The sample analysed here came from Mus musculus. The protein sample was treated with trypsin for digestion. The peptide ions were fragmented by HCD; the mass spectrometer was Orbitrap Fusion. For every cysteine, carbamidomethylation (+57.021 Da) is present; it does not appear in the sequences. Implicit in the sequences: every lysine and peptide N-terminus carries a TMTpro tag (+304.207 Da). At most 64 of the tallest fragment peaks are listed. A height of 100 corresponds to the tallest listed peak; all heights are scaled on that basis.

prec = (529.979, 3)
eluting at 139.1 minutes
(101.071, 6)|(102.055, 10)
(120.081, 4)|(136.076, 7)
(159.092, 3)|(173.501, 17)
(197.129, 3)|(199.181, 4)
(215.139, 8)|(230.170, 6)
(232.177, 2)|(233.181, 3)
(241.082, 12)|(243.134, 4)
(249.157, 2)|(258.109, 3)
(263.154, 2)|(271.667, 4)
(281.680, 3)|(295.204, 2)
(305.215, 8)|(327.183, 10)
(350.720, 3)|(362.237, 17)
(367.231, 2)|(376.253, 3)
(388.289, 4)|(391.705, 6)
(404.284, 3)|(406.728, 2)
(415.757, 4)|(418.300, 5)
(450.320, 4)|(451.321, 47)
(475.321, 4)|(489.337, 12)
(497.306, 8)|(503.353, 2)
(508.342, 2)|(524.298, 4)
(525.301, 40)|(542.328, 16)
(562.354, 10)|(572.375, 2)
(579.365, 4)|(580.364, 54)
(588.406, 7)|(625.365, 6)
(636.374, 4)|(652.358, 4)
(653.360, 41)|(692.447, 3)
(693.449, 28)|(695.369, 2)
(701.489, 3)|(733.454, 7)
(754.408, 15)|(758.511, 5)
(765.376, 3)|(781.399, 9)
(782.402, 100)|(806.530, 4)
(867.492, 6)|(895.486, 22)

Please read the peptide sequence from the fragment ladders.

Given a precursor m/z of 529.979 and a charge of 3+, the neutral mass equals 1586.915 Da.

Series: y; read from: C-terminus; start: water plus a proton (19.018):
y1 451.321: +432.303 = K(+304.21)
y2 580.364: +129.043 = E
y3 693.449: +113.085 = L/I
y4 806.530: +113.081 = L/I
Delta mass, final y ion to intact peptide (MH+): 781.39 = residues not identified by this step

b-ion series, N-terminus onward, starting at 1.007 (a proton):
b ion 653.360: +652.353 = residues not identified by this step
b ion 782.402: +129.042 = E
b ion 895.486: +113.084 = L/I
From the final b ion to the full peptide (MH+, water subtracted): 674.43 = residues not identified by this step

Partial sequence: [652.353 Da]ELLEK. Mass does not tell L from I, so L stands for either.

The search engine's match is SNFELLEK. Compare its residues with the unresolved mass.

The gap of 652.353 is [TMTpro]-SNF, calculated 652.351.
Calculated mass 1586.917 Da; observed 1586.915 Da.

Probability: 99%
Fragment ions: y1 at 451.321 | y2 at 580.364 | y3 at 693.449 | y4 at 806.530 | b3 at 653.360 | b4 at 782.402 | b5 at 895.486 | y2-H2O at 562.354 | y2-H2O++ at 281.680 | b4-NH3 at 765.376 | a3 at 625.365 | a4 at 754.408 | a5 at 867.492 | internal EL-CO at 215.139 | internal EL at 243.134 | immonium E at 102.055 | immonium F at 120.081 | intact tag at 305.215